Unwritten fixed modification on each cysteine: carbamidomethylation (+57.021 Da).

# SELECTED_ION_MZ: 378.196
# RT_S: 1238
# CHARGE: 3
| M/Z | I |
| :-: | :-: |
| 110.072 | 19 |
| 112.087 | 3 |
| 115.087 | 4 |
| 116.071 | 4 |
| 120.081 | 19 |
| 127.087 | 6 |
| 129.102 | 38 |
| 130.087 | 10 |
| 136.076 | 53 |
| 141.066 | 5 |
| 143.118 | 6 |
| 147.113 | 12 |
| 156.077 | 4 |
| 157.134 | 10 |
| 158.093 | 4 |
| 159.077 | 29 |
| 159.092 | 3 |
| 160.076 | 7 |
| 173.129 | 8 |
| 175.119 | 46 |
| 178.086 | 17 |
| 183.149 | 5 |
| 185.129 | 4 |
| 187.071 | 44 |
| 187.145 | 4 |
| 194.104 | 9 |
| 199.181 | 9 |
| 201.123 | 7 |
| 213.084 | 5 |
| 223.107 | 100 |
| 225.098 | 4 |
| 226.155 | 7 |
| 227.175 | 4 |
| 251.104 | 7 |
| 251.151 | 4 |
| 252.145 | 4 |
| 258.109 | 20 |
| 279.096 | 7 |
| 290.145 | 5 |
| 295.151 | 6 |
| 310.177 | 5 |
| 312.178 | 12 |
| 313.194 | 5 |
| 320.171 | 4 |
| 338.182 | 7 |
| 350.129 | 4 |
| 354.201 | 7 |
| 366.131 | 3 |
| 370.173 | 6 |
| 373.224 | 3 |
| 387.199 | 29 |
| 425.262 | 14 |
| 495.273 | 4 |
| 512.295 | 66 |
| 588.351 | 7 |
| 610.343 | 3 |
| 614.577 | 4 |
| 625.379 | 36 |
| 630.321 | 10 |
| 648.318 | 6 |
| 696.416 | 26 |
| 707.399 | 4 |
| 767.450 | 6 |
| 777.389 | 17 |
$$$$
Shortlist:
1. SYDAALSLHR, probability 99%
Modifications: none | Formula: C49H77N15O16 | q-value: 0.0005 | Taxon: Saccharomyces cerevisiae | Neutral mass: 1131.566 Da
What each peak is: immonium H at 110.07; immonium R-17 at 112.09; immonium Y at 136.08; internal AL-28 at 157.13; y1-17 at 158.09; internal DA-28 at 159.08; internal LS-28 at 173.13; y1 at 175.12; internal AL at 185.13; internal DA at 187.07; internal LS at 201.12; a2 at 223.11; b2 at 251.10; internal LH at 251.15; internal DAA at 258.11; internal YD at 279.10; y2-17 at 295.15; y2 at 312.18; y5^2+ at 313.19; internal SLH-18 at 320.17; internal SLH at 338.18; b3 at 366.13; y3 at 425.26; y4-17 at 495.27; y4 at 512.30; y5 at 625.38; y6 at 696.42; y7 at 767.45

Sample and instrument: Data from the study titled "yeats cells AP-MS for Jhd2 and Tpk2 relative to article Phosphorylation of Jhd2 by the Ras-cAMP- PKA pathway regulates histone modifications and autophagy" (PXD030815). Material from Saccharomyces cerevisiae was analysed. The sample: material: affinity-purified protein complexes from cell lysate; medium: YPD rich medium; time: grown to OD600 1.0; extract: anti-FLAG or IgG bead affinity purification, on-bead trypsin digest. Proteolysis: trypsin. Fragmentation was carried out by HCD, with Q Exactive HF as the instrument.